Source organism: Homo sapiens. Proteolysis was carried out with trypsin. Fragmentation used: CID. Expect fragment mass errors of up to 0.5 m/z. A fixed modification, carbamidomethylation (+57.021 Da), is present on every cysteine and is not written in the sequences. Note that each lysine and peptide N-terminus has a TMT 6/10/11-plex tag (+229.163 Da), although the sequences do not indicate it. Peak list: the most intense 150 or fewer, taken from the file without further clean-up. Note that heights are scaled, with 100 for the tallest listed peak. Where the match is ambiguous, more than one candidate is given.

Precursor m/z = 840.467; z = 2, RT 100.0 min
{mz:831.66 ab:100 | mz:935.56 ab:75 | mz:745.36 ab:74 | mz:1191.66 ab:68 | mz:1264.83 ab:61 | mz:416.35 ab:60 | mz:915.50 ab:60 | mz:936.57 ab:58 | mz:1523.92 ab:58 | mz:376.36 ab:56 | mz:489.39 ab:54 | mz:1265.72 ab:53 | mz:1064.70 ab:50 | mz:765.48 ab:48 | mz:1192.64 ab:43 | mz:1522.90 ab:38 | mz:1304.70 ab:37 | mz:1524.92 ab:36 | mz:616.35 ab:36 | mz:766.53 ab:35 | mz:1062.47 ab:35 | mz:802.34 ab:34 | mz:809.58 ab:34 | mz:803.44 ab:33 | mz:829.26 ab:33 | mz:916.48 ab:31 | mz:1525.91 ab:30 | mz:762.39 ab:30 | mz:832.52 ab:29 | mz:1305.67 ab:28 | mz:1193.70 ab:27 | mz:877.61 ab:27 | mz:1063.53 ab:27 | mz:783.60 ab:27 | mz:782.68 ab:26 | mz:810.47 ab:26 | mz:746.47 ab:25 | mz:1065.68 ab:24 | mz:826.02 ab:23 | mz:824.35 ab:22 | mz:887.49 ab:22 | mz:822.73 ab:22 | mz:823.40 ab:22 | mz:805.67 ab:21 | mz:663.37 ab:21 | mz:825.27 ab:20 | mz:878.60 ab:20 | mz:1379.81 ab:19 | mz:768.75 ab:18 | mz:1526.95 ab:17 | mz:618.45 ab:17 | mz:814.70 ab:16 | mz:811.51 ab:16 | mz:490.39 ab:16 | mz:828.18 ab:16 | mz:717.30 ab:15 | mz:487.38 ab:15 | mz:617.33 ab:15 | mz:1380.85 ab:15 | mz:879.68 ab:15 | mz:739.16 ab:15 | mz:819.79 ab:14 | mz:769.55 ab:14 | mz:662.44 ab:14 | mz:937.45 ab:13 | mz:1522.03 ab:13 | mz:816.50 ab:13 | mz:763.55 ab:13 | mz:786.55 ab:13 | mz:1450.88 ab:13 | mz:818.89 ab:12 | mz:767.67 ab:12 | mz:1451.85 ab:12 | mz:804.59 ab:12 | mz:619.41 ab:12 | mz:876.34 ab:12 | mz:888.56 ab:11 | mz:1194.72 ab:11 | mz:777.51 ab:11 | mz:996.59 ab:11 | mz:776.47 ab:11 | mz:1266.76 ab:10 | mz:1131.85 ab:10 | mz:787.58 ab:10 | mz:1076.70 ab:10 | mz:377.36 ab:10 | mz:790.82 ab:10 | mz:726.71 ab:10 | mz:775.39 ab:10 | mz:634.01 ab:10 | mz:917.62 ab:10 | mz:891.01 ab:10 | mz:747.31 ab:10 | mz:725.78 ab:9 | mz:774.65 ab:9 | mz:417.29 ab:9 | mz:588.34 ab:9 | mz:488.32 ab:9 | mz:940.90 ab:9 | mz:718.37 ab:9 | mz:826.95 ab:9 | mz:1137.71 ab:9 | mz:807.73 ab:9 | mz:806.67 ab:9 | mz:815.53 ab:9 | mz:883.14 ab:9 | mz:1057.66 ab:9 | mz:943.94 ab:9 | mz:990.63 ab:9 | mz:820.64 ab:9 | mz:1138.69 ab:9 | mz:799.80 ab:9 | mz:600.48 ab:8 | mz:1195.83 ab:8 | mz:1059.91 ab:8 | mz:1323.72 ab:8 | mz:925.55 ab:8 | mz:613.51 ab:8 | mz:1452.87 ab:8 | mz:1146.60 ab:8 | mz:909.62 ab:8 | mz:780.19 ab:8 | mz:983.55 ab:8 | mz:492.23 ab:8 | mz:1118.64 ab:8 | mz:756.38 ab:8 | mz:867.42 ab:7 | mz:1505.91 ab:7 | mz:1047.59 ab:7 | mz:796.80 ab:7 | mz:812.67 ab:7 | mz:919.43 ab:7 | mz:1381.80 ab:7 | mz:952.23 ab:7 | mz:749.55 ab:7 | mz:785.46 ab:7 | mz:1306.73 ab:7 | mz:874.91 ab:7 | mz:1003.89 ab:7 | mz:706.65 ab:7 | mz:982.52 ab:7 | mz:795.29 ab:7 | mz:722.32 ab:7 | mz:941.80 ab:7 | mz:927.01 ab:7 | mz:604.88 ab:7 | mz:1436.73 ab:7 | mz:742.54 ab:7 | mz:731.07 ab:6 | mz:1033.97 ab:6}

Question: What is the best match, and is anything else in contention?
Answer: ADAEEGIFEIK (prob. 0.99)

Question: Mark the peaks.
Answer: 376.36 -> y1; 377.36 -> y1 M+1; 416.35 -> b2; 417.29 -> b2 M+1; 487.38 -> b3; 489.39 -> y2; 490.39 -> y2 M+1; 588.34 -> a4; 616.35 -> b4; 617.33 -> b4 M+1; 618.45 -> y3; 745.36 -> b5; 746.47 -> b5 M+1; 765.48 -> y4; 802.34 -> b6; 831.66 -> p-18^2; 878.60 -> y5; 915.50 -> b7; 916.48 -> b7 M+1; 935.56 -> y6; 1047.59 -> y7-17; 1062.47 -> b8; 1063.53 -> b8 M+1; 1064.70 -> y7; 1065.68 -> y7 M+1; 1191.66 -> b9; 1192.64 -> b9 M+1; 1193.70 -> y8; 1194.72 -> y8 M+1; 1264.83 -> y9; 1265.72 -> y9 M+1; 1304.70 -> b10; 1305.67 -> b10 M+1; 1379.81 -> y10; 1380.85 -> y10 M+1

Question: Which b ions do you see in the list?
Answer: b2, b3, b4, b5, b6, b7, b8, b9 and b10.

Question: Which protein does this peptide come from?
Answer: TBC1 domain family member 2A (TBC1D2, Q9BYX2), residues 104 to 114.

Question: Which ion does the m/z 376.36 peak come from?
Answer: The annotation at m/z 376.36 is y1, which stands for the last residue (K), charge 1+.